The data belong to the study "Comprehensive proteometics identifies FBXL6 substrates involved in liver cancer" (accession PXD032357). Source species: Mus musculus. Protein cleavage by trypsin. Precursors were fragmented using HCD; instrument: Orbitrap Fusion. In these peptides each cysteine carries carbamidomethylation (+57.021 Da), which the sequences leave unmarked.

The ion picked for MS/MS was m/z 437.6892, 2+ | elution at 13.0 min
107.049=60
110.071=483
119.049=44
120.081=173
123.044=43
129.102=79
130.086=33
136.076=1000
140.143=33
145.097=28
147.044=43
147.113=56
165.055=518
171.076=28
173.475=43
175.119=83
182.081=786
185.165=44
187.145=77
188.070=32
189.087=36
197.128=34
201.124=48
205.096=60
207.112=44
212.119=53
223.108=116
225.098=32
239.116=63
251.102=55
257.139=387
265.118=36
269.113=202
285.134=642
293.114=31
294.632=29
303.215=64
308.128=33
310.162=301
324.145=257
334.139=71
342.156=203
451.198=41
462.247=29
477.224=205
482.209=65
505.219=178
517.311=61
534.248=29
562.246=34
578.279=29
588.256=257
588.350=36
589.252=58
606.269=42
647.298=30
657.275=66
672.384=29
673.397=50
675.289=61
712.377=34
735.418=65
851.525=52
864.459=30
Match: HFGYTSY
Match confidence: confident
Modifications: none | Error: -2.1 ppm | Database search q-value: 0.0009 | Protein: Cathepsin B (Ctsb, P10605) | Protein's organism: Mus musculus | Specificity: one end was not made by the enzyme
Identified fragments: 136.076 -> imm(Y), 182.081 -> y1+, 285.134 -> b2+, 110.071 -> imm(H), 257.139 -> a2+, 324.145 -> b3-H2O+, 588.256 -> b5-H2O+, 477.224 -> a4+, 342.156 -> b3+, 269.113 -> y2+, 505.219 -> b4+, 120.081 -> imm(F), 675.289 -> b6-H2O+, 205.096 -> int(FG), 251.102 -> y2-H2O+, 606.269 -> b5+, 189.087 -> int(TS), 265.118 -> int(YT), 294.632 -> b5-H2O++, 171.076 -> int(TS-H2O)